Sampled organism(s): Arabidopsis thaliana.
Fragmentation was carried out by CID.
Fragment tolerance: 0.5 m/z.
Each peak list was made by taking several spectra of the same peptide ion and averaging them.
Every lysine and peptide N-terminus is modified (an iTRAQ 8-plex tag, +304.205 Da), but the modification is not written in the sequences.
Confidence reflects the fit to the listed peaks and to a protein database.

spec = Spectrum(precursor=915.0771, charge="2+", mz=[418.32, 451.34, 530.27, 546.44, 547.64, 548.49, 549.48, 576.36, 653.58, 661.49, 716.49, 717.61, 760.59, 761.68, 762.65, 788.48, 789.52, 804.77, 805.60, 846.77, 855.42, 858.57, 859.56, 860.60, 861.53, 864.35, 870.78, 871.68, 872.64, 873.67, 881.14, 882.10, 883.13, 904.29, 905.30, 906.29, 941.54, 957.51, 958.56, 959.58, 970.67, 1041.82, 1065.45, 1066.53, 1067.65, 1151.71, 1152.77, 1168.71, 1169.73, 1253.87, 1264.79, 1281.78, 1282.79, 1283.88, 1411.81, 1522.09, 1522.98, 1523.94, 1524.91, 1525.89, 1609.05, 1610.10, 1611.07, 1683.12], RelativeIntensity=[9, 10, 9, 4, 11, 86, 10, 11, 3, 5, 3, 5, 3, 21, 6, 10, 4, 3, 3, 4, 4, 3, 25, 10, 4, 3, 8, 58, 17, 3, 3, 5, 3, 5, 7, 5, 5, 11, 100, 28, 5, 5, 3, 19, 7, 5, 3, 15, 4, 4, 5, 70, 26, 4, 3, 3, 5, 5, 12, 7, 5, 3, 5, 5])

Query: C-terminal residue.
The residue is lysine (K).

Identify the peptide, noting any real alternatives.
LQGNAAVPLIPK (firm, 99%)

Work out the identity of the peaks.
958.56  b7
548.49  y2
1281.78  b10
871.68  y5
959.58  b7 isotope
1282.79  b10 isotope
859.56  b6
872.64  y5 isotope
1168.71  b9
860.60  b6 isotope
549.48  y2 isotope
451.34  y1
788.48  b5
530.27  y2-H2O
418.32  b1
1151.71  b9-NH3
661.49  y3
1041.82  y7
1264.79  b10-NH3
970.67  y6
941.54  b7-NH3
1253.87  a10
546.44  b2
789.52  b5 isotope
1169.73  b9 isotope
760.59  a5
1152.77  b9-NH3 isotope
1411.81  y11

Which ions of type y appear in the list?
y1, y2, y3, y5, y6, y7 and y11.